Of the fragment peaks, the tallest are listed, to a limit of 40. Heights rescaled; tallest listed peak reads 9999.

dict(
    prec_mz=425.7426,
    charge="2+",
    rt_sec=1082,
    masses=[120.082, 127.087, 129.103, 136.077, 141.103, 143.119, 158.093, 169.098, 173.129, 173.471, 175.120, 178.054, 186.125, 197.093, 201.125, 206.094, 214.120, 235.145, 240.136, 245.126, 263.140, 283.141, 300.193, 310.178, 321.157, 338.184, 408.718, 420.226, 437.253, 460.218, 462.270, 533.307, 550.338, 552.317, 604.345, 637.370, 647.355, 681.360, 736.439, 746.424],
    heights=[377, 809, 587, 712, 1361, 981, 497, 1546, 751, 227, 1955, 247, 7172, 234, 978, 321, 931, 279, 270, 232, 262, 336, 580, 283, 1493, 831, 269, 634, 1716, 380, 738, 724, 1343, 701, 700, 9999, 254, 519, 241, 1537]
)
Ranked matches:
* NVSIVYR (99%)
Molecular formula: C38H63N11O11
Theoretical neutral mass: 849.4709 Da
Error: -0.2 ppm
Explained intensity: 72%
Bond coverage: 6 of 6
Measured neutral mass: 849.471 Da
Peak labels:
175.120 → y1
338.184 → y2
437.253 → y3
550.338 → y4
637.370 → y5
736.439 → y6
214.120 → b2
158.093 → y1-NH3
321.157 → y2-NH3
420.226 → y3-NH3
533.307 → y4-NH3
197.093 → b2-NH3
283.141 → b3-H2O
186.125 → a2
173.129 → internal SI-CO
201.125 → internal SI
235.145 → internal VY-CO
263.140 → internal VY
300.193 → internal VSI
136.077 → Imm-Y

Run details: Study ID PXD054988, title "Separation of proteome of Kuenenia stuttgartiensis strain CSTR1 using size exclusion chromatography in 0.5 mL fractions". The sample analysed here came from Candidatus Kuenenia stuttgartensis. Sample details: run type: fraction series; strain: CSTR1; material: cell extract; extract: size exclusion fraction F4 (0.5 mL); fraction: F4. The peptides result from digestion with trypsin. Spectra were recorded on Orbitrap Fusion using HCD fragmentation.